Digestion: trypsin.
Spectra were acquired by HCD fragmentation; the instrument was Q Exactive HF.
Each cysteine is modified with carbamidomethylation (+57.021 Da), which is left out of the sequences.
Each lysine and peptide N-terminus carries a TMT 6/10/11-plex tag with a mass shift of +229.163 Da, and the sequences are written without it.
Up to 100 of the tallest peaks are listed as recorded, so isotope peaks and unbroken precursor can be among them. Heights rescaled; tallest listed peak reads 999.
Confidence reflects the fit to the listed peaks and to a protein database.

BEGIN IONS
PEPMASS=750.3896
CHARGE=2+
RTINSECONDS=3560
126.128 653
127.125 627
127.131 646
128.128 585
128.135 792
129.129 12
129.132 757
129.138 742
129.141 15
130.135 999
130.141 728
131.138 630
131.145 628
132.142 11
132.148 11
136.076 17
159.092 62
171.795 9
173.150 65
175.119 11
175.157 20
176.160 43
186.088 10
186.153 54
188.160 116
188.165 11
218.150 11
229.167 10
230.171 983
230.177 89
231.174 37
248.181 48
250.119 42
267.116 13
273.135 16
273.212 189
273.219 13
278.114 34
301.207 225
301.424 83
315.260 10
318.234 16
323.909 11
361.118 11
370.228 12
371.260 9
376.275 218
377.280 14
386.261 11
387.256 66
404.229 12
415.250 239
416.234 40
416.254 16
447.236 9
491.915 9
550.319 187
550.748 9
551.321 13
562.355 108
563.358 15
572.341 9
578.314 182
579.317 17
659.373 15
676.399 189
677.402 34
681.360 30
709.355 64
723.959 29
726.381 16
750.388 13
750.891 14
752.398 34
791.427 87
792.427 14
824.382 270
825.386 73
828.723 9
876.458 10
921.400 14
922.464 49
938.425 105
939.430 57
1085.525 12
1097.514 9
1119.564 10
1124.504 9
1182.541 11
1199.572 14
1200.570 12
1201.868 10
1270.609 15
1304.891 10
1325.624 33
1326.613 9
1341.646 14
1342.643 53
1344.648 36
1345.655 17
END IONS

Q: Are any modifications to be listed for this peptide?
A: Negative.

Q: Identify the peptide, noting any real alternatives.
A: ANYMDNWK
Confidence in the match: high, 99%

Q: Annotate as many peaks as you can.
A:
- tag reporter, 130.135
- tag ion, 230.171
- tag reporter, 128.135
- tag reporter, 129.132
- tag reporter, 129.138
- tag reporter, 130.141
- tag reporter, 126.128
- tag reporter, 127.131
- tag reporter, 131.138
- tag reporter, 131.145
- tag reporter, 127.125
- tag reporter, 128.128
- b5, 824.382
- b2, 415.250
- b1, 301.207
- y1, 376.275
- a1, 273.212
- y3, 676.399
- a3, 550.319
- b3, 578.314
- y2, 562.355
- b6, 938.425
- y4, 791.427
- b5 13C, 825.386
- a2, 387.256
- b4, 709.355
- imm(W), 159.092
- b6 13C, 939.430
- y5, 922.464
- internal-NY-CO, 250.119
- tag ion 13C, 231.174
- y3 13C, 677.402
- internal-NY, 278.114
- a4, 681.360
- b3 13C, 579.317
- imm(Y), 136.076
- b2 13C, 416.254
- y3-NH3, 659.373
- y2 13C, 563.358
- tag reporter, 129.141
- p^2 13C, 750.891
- y1 13C, 377.280
- b6-NH3, 921.400
- y4 13C, 792.427
- y7, 1199.572
- p^2, 750.388
- a3 13C, 551.321
- y6, 1085.525
- y7 13C, 1200.570
- tag reporter, 129.129
- tag reporter 13C, 132.142
- tag reporter 13C, 132.148
- internal-MDN, 361.118
- y7-NH3, 1182.541
- b7, 1124.504